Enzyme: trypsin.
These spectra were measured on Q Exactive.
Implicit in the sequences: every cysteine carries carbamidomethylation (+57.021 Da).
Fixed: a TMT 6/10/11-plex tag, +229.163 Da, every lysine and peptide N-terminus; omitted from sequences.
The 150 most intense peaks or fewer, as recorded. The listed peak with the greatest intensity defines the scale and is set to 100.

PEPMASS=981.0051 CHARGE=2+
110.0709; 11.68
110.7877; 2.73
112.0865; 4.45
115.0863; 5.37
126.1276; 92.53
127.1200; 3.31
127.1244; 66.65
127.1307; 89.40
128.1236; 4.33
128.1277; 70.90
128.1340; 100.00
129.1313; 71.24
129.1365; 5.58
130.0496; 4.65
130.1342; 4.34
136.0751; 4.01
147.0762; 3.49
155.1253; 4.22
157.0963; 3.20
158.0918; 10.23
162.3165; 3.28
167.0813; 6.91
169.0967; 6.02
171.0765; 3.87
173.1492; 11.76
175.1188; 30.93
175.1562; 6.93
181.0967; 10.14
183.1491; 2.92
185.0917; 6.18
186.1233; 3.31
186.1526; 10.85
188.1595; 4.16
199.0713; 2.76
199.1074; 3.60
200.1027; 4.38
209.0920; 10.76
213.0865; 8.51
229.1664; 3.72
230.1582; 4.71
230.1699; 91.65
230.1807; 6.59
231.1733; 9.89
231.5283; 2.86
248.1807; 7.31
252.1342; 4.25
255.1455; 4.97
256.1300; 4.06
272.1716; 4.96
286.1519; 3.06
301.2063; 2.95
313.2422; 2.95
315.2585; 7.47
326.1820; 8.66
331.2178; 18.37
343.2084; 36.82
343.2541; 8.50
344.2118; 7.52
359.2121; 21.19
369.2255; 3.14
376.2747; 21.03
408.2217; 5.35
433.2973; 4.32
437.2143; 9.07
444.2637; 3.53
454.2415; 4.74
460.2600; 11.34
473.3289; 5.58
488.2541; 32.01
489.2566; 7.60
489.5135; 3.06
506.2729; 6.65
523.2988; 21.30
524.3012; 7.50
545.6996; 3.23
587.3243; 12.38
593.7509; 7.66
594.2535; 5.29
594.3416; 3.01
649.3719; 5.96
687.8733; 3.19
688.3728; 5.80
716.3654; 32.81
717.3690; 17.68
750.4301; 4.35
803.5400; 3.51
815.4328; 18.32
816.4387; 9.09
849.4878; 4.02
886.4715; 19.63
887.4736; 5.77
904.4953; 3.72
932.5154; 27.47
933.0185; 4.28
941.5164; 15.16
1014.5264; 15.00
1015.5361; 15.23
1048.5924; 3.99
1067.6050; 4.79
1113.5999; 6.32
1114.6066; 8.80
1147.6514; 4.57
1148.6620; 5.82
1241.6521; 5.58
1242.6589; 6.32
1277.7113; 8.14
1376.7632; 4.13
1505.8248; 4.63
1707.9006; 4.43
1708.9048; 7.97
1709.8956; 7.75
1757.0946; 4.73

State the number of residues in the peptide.
Peptide length = 15 residues.

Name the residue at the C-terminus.
Arginine (R).

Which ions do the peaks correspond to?
ion	m/z
y1 +R	175.1188
y3 +PA	343.2084
b1 +E	359.2121
b2 +E	488.2541
b3 +V	587.3243
b4 +E	716.3654
b5 +V	815.4328
b6 +A	886.4715
b7 +Q	1014.5264
b8 +V	1113.5999
b9 +Q	1241.6521
y1-NH3	158.0918
y3-NH3	326.1820
y5-H3PO4	523.2988
y7-H3PO4	750.4301
y8-H3PO4	849.4878
y10-H3PO4	1048.5924
y11-H3PO4	1147.6514
a1	331.2178
a2	460.2600
a4	688.3728
immonium R-NH3	112.0865
whole tag	230.1699
reporter ion	126.1276
reporter ion	127.1200
reporter ion	127.1244
reporter ion	127.1307
reporter ion	128.1236
reporter ion	128.1277
reporter ion	128.1340
reporter ion	129.1313
reporter ion	129.1365
reporter ion	130.1342
whole tag+i	231.1733
y3+i	344.2118
b2+i	489.2566
y5-H3PO4+i	524.3012
b4+i	717.3690
b5+i	816.4387
b6+i	887.4736
b7+i	1015.5361
y11-H3PO4+i	1148.6620
b9+i	1242.6589

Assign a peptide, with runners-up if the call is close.
EEVEVAQVQVPT[Phospho]PAR
Probability correct: 0.99